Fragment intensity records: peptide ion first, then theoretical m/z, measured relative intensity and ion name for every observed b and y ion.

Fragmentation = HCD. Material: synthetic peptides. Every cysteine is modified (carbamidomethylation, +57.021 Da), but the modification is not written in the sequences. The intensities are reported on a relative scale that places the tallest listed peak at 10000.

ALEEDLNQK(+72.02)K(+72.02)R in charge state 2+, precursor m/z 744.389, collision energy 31
175.119 : 7241 (y1); 185.128 : 9678 (b2); 314.171 : 2844 (b3); 375.235 : 2515 (y2); 409.230 : 1131 (y5^2); 557.275 : 224 (b9^2); 558.241 : 2008 (b5); 575.351 : 3308 (y3);
652.328 : 230 (y9^2); 671.325 : 641 (b6); 703.410 : 2573 (y4); 785.368 : 253 (b7); 817.453 : 10000 (y5); 913.426 : 141 (b8); 930.537 : 3989 (y6); 1045.564 : 3289 (y7);
1174.606 : 2656 (y8); 1303.649 : 4224 (y9); 1313.658 : 297 (b10)

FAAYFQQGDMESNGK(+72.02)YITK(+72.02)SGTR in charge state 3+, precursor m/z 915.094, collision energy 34
175.119 : 1154 (y1); 219.113 : 1840 (b2); 276.167 : 333 (y2); 290.150 : 1946 (b3); 333.188 : 1331 (y3); 361.196 : 241 (y6^2); 420.220 : 3796 (y4); 453.213 : 731 (b4);
499.269 : 73 (y8^2); 599.327 : 133 (y9^2); 600.282 : 335 (b5); 620.336 : 2793 (y5); 721.384 : 9019 (y6); 728.340 : 479 (b6); 834.468 : 6221 (y7); 856.399 : 645 (b7);
913.420 : 119 (b8); 997.531 : 10000 (y8); 1028.447 : 679 (b9); 1159.488 : 263 (b10); 1197.647 : 927 (y9); 1254.669 : 1541 (y10); 1288.530 : 365 (b11); 1368.712 : 607 (y11);
1455.744 : 475 (y12); 1546.627 : 565 (b14); 1584.786 : 246 (y13)

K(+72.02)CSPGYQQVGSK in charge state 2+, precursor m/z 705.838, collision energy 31
147.113 : 6372 (y1); 234.145 : 1866 (y2); 291.166 : 2654 (y3); 390.235 : 2651 (y4); 482.248 : 2224 (y9^2); 518.293 : 1062 (y5); 525.764 : 2281 (y10^2); 545.239 : 1824 (b4);
632.785 : 1898 (b11^2); 646.352 : 3438 (y6); 809.415 : 4861 (y7); 866.437 : 5981 (y8); 963.489 : 5342 (y9); 1050.521 : 10000 (y10)

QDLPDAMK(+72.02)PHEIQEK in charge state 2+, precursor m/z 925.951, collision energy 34
147.113 : 998 (y1); 244.093 : 5894 (b2); 276.155 : 645 (y2); 357.177 : 2612 (b3); 404.214 : 684 (y3); 517.298 : 1205 (y4); 606.308 : 334 (y9^2); 641.827 : 468 (y10^2);
646.341 : 1318 (y5); 747.867 : 1608 (y12^2); 783.400 : 1473 (y6); 804.409 : 469 (y13^2); 880.452 : 10000 (y7); 1080.568 : 1937 (y8); 1211.609 : 1447 (y9); 1282.646 : 1793 (y10);
1397.673 : 992 (y11); 1494.726 : 4478 (y12); 1607.810 : 221 (y13)

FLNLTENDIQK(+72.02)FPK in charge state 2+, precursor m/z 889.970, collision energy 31
147.113 : 8789 (y1); 244.166 : 9370 (y2); 261.160 : 9355 (b2); 375.203 : 10000 (b3); 488.287 : 1553 (b4); 591.350 : 2106 (y4); 719.409 : 3245 (y5); 832.493 : 1893 (y6);
947.520 : 2078 (y7); 1060.531 : 3298 (b9); 1061.563 : 4780 (y8); 1188.589 : 1111 (b10); 1190.605 : 3762 (y9); 1291.653 : 2379 (y10); 1404.737 : 89 (y11); 1518.780 : 963 (y12);
1535.774 : 136 (b12)

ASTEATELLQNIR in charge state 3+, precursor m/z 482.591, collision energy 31
159.076 : 1505 (b2); 175.119 : 6182 (y1); 260.124 : 500 (b3); 265.656 : 153 (y4^2); 288.203 : 2122 (y2); 378.740 : 351 (y6^2); 389.167 : 760 (b4); 402.246 : 4353 (y3);
530.305 : 10000 (y4); 561.251 : 671 (b6); 643.389 : 4309 (y5); 690.294 : 553 (b7); 756.473 : 1184 (y6); 803.378 : 431 (b8); 916.462 : 56 (b9); 986.563 : 110 (y8);
1057.600 : 335 (y9); 1186.643 : 88 (y10)

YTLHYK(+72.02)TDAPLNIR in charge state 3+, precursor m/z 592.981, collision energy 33
175.119 : 881 (y1); 265.118 : 650 (b2); 288.203 : 396 (y2); 306.695 : 4050 (y5^2); 342.214 : 215 (y6^2); 402.246 : 2072 (y3); 439.724 : 186 (b6^2); 490.248 : 160 (b7^2);
515.261 : 1368 (b4); 515.330 : 2944 (y4); 547.761 : 246 (b8^2); 612.383 : 10000 (y5); 678.325 : 949 (b5); 683.420 : 2656 (y6); 700.370 : 408 (y11^2); 756.912 : 160 (y12^2);
798.447 : 1545 (y7); 807.436 : 430 (y13^2); 878.441 : 1023 (b6); 899.495 : 1332 (y8); 979.488 : 271 (b7); 1094.515 : 1467 (b8); 1099.611 : 500 (y9); 1165.552 : 683 (b9);
1262.674 : 620 (y10)

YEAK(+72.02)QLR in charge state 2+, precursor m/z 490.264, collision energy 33
175.119 : 1826 (y1); 288.203 : 837 (y2); 293.113 : 1984 (b2); 308.692 : 216 (y4^2); 344.211 : 227 (y5^2); 364.150 : 149 (b3); 416.262 : 1615 (y3); 616.378 : 1984 (y4);
687.415 : 10000 (y5); 692.325 : 61 (b5); 816.457 : 4187 (y6)

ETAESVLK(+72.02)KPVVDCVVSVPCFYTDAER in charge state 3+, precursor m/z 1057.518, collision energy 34
175.119 : 10000 (y1); 231.098 : 1085 (b2); 302.135 : 2057 (b3); 375.199 : 6895 (y3); 431.177 : 2018 (b4); 490.226 : 1122 (y4); 518.209 : 832 (b5); 591.273 : 1774 (y5);
617.278 : 2130 (b6); 730.362 : 2048 (b7); 754.337 : 2524 (y6); 901.405 : 3843 (y7); 1058.573 : 1482 (b9); 1254.694 : 1627 (b11)

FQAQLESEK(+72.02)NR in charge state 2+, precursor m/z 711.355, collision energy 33
175.119 : 7485 (y1); 276.134 : 10000 (b2); 289.162 : 924 (y2); 347.171 : 2244 (b3); 489.278 : 842 (y3); 573.791 : 2549 (y9^2); 618.321 : 1344 (y4); 705.353 : 3840 (y5);
834.395 : 4287 (y6); 947.479 : 3738 (y7); 1075.538 : 1230 (y8); 1146.575 : 6875 (y9)

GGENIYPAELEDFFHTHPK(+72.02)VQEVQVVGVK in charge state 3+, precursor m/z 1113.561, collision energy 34
147.113 : 4331 (y1); 244.093 : 7515 (b3); 303.203 : 5708 (y3); 358.136 : 6030 (b4); 402.271 : 5024 (y4); 471.220 : 10000 (b5); 501.340 : 1987 (y5); 634.283 : 3276 (b6);
1353.200 : 3525 (y23^2); 1381.805 : 7144 (y12)

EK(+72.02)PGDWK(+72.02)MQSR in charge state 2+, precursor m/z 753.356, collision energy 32
175.119 : 1260 (y1); 262.151 : 804 (y2); 330.166 : 3643 (b2); 390.210 : 981 (y3); 427.219 : 271 (b3); 454.226 : 147 (y6^2); 484.240 : 31 (b4); 511.740 : 41 (y7^2);
521.250 : 1283 (y4); 540.251 : 104 (y8^2); 558.755 : 40 (b8^2); 588.777 : 8613 (y9^2); 688.835 : 53 (y10^2); 721.366 : 1399 (y5); 907.445 : 2289 (y6); 985.463 : 89 (b7);
1022.472 : 619 (y7); 1079.494 : 1119 (y8); 1116.503 : 40 (b8); 1176.547 : 10000 (y9)